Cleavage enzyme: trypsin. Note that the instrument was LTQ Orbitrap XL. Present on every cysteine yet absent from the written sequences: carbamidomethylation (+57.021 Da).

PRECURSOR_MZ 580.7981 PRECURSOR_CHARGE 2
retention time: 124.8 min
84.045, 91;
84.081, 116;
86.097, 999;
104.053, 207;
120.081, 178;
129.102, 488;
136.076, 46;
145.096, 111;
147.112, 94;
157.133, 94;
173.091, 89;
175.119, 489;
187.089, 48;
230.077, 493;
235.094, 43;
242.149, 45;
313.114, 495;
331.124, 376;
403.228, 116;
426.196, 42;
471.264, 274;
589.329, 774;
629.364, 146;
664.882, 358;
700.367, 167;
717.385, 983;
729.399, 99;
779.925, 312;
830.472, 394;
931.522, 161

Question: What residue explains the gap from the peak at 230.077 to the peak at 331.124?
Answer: Peak-to-peak difference 101.047; matches threonine (T), residue mass 101.048.

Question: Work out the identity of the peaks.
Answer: 175.119 y1 +R, 403.228 y3 +ID, 589.329 y5 +SV, 717.385 y6 +Q, 830.472 y7 +L, 931.522 y8 +T, 230.077 b2 +DN, 331.124 b3 +T, 700.367 y6-NH3, 313.114 b3-H2O, 426.196 b4-H2O, 242.149 internal LQ, 84.045 Q-NH3 immonium, 86.097 L/I immonium

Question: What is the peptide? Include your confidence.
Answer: DNTLQSVIDR
ID confidence: near certain
Alternatives: none